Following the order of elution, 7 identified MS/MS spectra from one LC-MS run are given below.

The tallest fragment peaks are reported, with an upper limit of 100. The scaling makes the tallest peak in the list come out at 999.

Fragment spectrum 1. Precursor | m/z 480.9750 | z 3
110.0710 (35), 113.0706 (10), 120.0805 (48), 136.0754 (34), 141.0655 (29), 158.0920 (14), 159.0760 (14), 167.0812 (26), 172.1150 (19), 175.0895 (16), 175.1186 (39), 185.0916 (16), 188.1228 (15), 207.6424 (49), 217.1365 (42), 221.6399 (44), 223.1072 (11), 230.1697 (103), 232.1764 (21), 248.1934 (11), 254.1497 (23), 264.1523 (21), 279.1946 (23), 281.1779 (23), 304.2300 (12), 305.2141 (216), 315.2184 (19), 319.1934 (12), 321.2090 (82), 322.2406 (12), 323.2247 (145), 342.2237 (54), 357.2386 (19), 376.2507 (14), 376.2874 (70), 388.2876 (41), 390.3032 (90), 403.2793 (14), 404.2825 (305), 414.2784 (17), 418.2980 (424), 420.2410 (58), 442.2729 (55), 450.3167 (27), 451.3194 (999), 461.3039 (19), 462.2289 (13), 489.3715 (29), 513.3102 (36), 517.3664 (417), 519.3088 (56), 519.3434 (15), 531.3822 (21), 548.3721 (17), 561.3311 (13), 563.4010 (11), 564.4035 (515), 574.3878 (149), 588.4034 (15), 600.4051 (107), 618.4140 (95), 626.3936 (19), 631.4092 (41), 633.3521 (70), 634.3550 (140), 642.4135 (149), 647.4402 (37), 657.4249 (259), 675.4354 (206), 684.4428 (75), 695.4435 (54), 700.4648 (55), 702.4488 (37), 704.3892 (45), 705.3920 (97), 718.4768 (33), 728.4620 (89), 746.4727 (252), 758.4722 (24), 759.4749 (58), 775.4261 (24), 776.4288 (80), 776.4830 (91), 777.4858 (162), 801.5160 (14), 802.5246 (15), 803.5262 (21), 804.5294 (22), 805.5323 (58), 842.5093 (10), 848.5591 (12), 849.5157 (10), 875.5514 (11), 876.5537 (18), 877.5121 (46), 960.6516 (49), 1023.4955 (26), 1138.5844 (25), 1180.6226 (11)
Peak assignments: 141.07 int GT-H2O, 159.08 int GT, 305.21 cleaved tag, 376.29 a1, 404.28 b1, 451.32 y1, 489.37 a2, 517.37 b2, 564.40 y2, 574.39 b3, 647.44 a4, 657.42 b4-H2O, 675.44 b4, 695.44 y3, 718.48 a5, 728.46 b5-H2O, 746.47 b5, 849.52 y5-H2O, 877.51 b6
What it could be: {"[TMTpro]-VIGTAMIK[TMTpro]": "99%"}
Matched intensity: 51% | Bond coverage: 7 of 7

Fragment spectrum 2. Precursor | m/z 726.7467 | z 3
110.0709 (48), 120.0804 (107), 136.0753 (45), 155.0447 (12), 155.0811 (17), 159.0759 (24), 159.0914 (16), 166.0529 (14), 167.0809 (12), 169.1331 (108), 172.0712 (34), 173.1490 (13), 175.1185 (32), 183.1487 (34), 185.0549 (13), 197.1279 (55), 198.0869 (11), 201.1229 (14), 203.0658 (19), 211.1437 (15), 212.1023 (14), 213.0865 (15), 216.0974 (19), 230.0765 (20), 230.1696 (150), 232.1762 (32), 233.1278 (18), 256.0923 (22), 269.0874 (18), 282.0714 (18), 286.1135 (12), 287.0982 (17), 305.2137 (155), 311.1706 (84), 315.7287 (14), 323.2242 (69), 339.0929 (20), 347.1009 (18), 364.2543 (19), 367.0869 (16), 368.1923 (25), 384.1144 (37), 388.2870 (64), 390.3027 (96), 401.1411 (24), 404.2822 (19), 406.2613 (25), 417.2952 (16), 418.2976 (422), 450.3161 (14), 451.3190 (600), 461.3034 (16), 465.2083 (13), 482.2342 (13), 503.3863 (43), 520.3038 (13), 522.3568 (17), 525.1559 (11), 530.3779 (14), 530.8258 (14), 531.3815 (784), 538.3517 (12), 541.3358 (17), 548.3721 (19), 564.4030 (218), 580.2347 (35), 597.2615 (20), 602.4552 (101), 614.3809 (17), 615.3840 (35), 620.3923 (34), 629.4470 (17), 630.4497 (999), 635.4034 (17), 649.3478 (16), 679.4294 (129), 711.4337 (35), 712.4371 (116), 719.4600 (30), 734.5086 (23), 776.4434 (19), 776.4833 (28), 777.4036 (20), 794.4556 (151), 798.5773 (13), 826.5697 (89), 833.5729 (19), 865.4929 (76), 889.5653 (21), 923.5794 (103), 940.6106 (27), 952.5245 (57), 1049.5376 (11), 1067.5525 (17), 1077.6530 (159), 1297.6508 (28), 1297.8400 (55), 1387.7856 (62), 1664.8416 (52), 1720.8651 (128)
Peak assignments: 159.08 int SA, 169.13 int VP-CO, 172.07 int NG, 185.05 int DS-H2O, 197.13 int VP, 203.07 int DS, 230.08 int ND, 286.11 int NGN, 287.10 int GND, 305.21 cleaved tag, 311.17 int PVN, 368.19 int PVNG, 390.30 a1, 401.14 int NGND, 418.30 b1, 451.32 y1, 482.23 int PVNGN, 503.39 a2, 531.38 b2, 564.40 y2, 597.26 int PVNGND, 602.46 a3, 630.45 b3, 679.43 y3, 776.44 y4-H2O, 794.46 y4, 798.58 a5, 826.57 b5, 865.49 y5, 923.58 b6-NH3, 940.61 b6, 952.52 y6, 1049.54 y7-H2O, 1067.55 y7
What it could be: {"[TMTpro]-LLVPVNGNDSADDLK[TMTpro]": "99%"}
Matched intensity: 68% | Bond coverage: 12 of 14

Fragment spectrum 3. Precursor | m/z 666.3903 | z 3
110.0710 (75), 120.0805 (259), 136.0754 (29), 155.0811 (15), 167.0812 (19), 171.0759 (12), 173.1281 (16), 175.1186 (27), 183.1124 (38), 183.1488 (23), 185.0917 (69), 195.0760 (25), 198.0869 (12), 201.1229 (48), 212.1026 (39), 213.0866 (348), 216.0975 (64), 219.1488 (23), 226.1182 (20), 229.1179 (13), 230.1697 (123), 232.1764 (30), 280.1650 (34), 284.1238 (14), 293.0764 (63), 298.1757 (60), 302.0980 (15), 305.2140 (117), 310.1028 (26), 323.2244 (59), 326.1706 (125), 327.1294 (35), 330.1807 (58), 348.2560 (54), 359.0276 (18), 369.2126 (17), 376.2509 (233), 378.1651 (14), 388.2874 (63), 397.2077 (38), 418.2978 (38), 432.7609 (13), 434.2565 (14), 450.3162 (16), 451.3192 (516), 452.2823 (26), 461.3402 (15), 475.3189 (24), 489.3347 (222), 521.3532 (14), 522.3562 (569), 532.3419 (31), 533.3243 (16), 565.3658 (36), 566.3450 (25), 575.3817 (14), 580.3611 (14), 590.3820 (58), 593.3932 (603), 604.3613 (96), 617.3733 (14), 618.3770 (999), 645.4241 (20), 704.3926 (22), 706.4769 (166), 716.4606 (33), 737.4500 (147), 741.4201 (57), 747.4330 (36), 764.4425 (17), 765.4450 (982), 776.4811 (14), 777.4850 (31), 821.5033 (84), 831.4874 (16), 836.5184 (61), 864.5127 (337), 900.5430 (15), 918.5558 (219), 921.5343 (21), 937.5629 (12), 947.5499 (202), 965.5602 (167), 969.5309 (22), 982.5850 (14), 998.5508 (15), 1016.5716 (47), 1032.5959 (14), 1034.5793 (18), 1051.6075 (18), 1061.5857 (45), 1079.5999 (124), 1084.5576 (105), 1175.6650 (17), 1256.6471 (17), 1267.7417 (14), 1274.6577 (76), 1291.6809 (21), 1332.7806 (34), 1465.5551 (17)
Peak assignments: 120.08 immonium F, 173.13 int VT-CO, 183.11 int VT-H2O, 185.09 int PD-CO, 198.09 int TN-H2O, 201.12 int VT, 212.10 int NP, 213.09 int PD, 216.10 int TN, 229.12 int DI, 305.21 cleaved tag, 326.17 int PDI, 327.13 int NPD, 348.26 a1, 376.25 b1, 397.21 int PDIA, 451.32 y1, 461.34 a2, 489.33 b2, 522.36 y2, 575.38 y3-H2O, 590.38 a3, 593.39 y3, 618.38 b3, 706.48 y4, 737.45 a4, 747.43 b4-H2O, 765.45 b4, 821.50 y5, 836.52 a5, 864.51 b5, 900.54 y6-H2O, 918.56 y6, 937.56 a6, 947.55 b6-H2O, 965.56 b6, 1032.60 y7, 1051.61 a7, 1061.59 b7-H2O, 1079.60 b7, 1274.66 b9-NH3, 1291.68 b9
What it could be: {"[TMTpro]-ALEFVTNPDIAAK[TMTpro]": "99%"}
Matched intensity: 80% | Bond coverage: 12 of 12

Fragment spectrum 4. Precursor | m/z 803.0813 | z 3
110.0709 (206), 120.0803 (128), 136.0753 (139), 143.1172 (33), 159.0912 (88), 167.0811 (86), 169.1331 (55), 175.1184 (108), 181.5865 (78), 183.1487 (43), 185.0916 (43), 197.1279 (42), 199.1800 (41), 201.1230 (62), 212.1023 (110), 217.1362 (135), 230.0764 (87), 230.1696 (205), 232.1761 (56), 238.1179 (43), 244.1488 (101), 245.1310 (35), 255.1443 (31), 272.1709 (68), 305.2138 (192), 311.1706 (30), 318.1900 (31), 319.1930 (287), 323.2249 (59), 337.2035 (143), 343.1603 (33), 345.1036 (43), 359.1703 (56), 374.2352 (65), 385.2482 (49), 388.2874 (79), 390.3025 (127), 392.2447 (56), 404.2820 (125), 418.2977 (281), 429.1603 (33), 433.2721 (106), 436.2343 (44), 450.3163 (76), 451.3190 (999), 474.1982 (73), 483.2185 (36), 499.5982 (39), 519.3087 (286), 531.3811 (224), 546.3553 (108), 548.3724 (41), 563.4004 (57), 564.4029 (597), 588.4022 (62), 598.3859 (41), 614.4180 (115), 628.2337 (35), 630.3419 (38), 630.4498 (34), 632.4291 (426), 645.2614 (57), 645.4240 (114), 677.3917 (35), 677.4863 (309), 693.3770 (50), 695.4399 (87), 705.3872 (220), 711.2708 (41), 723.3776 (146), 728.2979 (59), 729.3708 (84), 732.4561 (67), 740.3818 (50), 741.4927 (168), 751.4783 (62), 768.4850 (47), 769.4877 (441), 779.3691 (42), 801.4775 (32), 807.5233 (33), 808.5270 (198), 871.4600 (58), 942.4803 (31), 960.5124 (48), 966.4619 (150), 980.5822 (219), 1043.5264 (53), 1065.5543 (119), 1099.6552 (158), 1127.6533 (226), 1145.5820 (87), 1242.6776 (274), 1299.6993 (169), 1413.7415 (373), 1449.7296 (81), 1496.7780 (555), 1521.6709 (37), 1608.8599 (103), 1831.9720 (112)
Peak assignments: 120.08 immonium F, 136.08 immonium Y, 175.12 y1, 255.14 y2-NH3, 272.17 y2, 305.21 cleaved tag, 433.27 b1, 546.36 b2, 645.42 b3, 729.37 y5, 732.46 b4, 801.48 b5-H2O, 942.48 y7, 1043.53 y8, 1065.55 b7
What it could be: {"[TMTpro]-QLVSSMDVAETNVFFYPR": "90%"}
Matched intensity: 11% | Bond coverage: 10 of 17

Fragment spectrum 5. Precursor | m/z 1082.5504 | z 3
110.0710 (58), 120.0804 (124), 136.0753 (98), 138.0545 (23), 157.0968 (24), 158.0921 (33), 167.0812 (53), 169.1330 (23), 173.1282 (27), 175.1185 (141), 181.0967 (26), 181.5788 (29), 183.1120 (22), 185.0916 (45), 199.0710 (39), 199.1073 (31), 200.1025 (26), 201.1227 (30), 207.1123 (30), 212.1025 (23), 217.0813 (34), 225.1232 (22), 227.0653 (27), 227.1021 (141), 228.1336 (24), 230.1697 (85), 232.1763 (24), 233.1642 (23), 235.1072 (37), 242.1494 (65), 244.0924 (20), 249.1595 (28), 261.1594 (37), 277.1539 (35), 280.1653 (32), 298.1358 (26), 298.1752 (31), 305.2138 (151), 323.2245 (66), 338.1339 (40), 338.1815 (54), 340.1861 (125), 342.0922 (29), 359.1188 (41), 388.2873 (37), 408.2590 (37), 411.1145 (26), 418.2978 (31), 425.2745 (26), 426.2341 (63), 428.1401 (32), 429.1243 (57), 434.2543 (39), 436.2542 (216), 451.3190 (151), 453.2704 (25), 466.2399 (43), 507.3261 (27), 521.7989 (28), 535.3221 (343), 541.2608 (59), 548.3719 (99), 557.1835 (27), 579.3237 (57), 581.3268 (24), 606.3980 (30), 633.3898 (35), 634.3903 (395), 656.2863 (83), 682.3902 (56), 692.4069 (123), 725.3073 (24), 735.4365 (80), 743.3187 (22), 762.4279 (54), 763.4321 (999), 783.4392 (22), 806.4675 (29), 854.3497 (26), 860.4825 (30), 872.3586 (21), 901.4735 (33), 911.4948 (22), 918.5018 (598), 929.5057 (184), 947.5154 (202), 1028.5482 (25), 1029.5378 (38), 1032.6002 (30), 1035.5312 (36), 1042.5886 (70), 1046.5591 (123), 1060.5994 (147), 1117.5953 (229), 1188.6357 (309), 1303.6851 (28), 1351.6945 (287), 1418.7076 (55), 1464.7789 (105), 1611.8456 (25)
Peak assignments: 120.08 immonium F, 136.08 immonium Y, 157.10 int PS-CO, 158.09 y1-NH3, 167.08 int PS-H2O, 173.13 int SL-CO, 175.12 y1, 183.11 int SL-H2O, 185.09 int PS, 199.07 int SE-H2O, 199.11 int EP-CO, 200.10 int AQ, 201.12 int SL, 207.11 int YA-CO, 217.08 int SE, 227.10 int EP, 233.16 int FL-CO, 235.11 int YA, 242.15 int LQ, 244.09 int QD, 249.16 int LY-CO, 261.16 int FL, 277.15 int LY, 280.17 int PSL-H2O, 298.18 int PSL, 305.21 cleaved tag, 338.18 y2, 340.19 int PEL, 359.12 int QDD, 408.26 a1, 426.23 int PSLQ, 436.25 b1, 453.27 int PELL, 466.24 y3, 507.33 a2, 535.32 b2, 541.26 int PSLQD, 579.32 y4, 581.33 int PELLQ, 606.40 a3, 634.39 b3, 656.29 int PSLQDD, 692.41 y5, 735.44 a4, 763.43 b4, 860.48 b5, 901.47 y7-NH3, 918.50 y7, 929.51 b6-H2O, 947.52 b6, 1028.55 y8-H2O, 1029.54 y8-NH3, 1032.60 a7, 1042.59 b7-H2O, 1046.56 y8, 1060.60 b7, 1117.60 y9, 1188.64 y10, 1303.69 b9, 1351.69 y11, 1418.71 b10, 1464.78 y12, 1611.85 y13
What it could be: {"[TMTpro]-MVVEPSLQDDSEFLYAAQPELLQYR": "99%"}
Matched intensity: 82% | Bond coverage: 21 of 24

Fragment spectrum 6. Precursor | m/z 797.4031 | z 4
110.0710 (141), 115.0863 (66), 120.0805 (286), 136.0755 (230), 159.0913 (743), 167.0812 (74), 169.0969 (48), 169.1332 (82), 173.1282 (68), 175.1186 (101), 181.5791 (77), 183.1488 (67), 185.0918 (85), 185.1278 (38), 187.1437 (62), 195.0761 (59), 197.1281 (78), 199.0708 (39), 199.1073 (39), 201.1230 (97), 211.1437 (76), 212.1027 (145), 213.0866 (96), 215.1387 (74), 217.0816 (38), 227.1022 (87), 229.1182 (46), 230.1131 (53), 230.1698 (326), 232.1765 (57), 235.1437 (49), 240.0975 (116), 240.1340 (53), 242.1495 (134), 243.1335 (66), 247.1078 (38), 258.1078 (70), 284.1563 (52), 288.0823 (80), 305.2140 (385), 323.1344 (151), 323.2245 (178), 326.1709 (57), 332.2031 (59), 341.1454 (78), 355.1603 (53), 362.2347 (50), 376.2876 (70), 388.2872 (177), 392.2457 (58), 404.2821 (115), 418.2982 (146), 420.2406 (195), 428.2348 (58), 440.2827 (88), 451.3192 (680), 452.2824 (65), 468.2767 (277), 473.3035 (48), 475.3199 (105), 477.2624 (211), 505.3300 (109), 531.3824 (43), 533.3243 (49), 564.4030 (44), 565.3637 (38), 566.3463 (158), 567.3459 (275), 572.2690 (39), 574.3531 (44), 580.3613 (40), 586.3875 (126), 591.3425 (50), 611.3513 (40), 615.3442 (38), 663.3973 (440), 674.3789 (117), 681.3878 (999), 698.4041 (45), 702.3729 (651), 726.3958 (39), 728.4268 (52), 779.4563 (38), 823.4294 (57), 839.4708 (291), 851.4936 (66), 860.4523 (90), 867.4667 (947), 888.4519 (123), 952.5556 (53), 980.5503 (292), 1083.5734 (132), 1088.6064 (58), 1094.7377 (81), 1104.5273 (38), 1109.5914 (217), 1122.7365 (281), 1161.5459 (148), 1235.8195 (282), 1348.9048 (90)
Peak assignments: 136.08 immonium Y, 159.09 immonium W, 288.08 int DGD, 305.21 cleaved tag, 332.20 y3^2, 392.25 a1, 420.24 b1, 451.32 y1, 477.26 b2, 566.35 y2, 663.40 y3, 674.38 a4, 702.37 b4, 823.43 y4, 860.45 a5, 888.45 b5, 1104.53 b7, 1161.55 b8
What it could be: {"[TMTpro]-DGPQWTDGVTVLQYVDGDLC[Carbamidomethyl]PDK[TMTpro]": "90%"}
Matched intensity: 32% | Bond coverage: 10 of 22

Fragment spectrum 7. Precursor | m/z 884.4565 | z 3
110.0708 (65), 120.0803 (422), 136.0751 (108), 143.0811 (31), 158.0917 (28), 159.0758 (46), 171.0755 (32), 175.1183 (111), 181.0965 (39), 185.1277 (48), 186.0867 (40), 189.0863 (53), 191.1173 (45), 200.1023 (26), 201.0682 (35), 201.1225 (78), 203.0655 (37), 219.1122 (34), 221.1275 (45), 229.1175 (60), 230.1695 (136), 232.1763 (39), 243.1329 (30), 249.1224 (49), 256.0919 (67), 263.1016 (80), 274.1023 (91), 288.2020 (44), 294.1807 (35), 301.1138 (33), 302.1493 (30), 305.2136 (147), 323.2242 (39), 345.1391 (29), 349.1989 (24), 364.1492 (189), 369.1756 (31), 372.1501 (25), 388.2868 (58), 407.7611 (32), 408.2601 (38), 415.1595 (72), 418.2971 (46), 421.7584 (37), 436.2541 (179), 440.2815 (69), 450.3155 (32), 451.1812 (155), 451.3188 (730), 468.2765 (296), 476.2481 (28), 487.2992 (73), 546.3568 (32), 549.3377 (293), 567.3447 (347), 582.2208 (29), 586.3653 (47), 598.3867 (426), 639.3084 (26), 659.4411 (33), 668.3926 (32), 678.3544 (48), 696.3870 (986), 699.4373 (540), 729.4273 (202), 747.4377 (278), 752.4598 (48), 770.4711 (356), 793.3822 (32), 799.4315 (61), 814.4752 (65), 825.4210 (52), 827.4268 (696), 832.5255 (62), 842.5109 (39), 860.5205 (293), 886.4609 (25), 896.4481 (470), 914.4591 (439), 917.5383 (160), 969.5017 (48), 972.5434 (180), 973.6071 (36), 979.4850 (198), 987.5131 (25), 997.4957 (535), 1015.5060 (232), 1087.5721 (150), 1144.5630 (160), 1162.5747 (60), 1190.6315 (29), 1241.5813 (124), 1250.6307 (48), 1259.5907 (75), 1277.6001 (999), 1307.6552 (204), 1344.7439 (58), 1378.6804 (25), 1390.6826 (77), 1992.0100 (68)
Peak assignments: 120.08 immonium F, 136.08 immonium Y, 159.08 int AS, 171.08 int ST-H2O, 185.13 int IA, 189.09 int ST, 191.12 int AF-CO, 201.12 int VE-CO, 203.07 int SD, 219.11 int AF, 221.13 int TF-CO, 229.12 int VE, 249.12 int TF, 256.09 int ASD-H2O, 263.10 int FD, 274.10 int ASD, 305.21 cleaved tag, 345.14 int ASDA, 364.15 int TFD, 440.28 a1, 451.18 int STFD, 451.32 y1, 468.28 b1, 549.34 b2-H2O, 567.34 b2, 598.39 y2, 668.39 a3, 696.39 b3, 699.44 y3, 752.46 y4-H2O, 770.47 y4, 799.43 a4, 827.43 b4, 886.46 a5, 896.45 b5-H2O, 914.46 b5, 917.54 y5, 987.51 a6, 997.50 b6-H2O, 1015.51 b6, 1144.56 b7-H2O, 1162.57 b7, 1190.63 y8, 1259.59 b8-H2O, 1277.60 b8, 1390.68 b9
What it could be: {"[TMTpro]-YVEMSTFDIASDAFATFK[TMTpro]": "99%"}
Matched intensity: 72% | Bond coverage: 15 of 17
Looks chimeric with: [TMTpro]-MLPTIIADNAGYDSADLVAQLR [z=3] - 175.12 y1, 288.20 y2, 487.30 y4, 586.37 y5, 747.44 b4, 814.48 y7, 860.52 b5, 972.54 y9, 973.61 b6, 1087.57 y10, 1250.63 y11, 1307.66 y12, 1344.74 b10

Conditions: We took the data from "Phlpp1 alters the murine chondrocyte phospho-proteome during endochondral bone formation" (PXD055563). Organism(s): Mus musculus. Recorded for this sample: material: chondrocytes; extract: total protein (unenriched); fraction: 09. For digestion, trypsin was used. Source instrument: Orbitrap Fusion Lumos.